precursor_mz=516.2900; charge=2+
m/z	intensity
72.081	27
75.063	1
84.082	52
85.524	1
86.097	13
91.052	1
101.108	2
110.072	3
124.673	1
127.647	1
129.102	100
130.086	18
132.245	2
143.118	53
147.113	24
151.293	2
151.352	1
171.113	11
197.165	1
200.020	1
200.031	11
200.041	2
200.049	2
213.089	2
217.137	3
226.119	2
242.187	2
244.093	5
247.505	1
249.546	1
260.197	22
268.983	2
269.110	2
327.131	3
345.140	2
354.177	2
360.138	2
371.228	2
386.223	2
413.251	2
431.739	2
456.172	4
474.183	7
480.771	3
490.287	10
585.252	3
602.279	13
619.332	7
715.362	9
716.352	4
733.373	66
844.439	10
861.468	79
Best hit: AVKNETELK
How sure: 0.99
Modified residues: none; Formula: C44H78N12O16; Monoisotopic mass: 1030.5659 Da; Precursor mass error: -0.4 ppm; Share of listed intensity explained: 89%; Bond coverage: 7 of 8; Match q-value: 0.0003; Protein match: Aminopeptidase P family protein (FUT82_13130, A0A0B7GR24); Position in protein: 295-303; Measured neutral mass: 1030.565 Da; Residues the ladder does not order: T6-E7
Assignments:
72.081 imm. V
84.082 imm. K-17
86.097 imm. L/I
101.108 imm. K
129.102 y1-18
130.086 y1-17
143.118 a2
147.113 y1
171.113 b2
242.187 y2-18
244.093 NE internal
260.197 y2
327.131 NET-18 internal
345.140 NET internal
360.138 ETE internal
371.228 y3-18
413.251 b4
474.183 NETE internal
480.771 y8^2+
490.287 y4
619.332 y5
715.362 y6-18
716.352 y6-17
733.373 y6
844.439 y7-17
861.468 y7

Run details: Conditions of this sample: organism: Treponema phagedenis; material: cell pellet. Enzymatic digestion was performed using trypsin. Run on Q Exactive.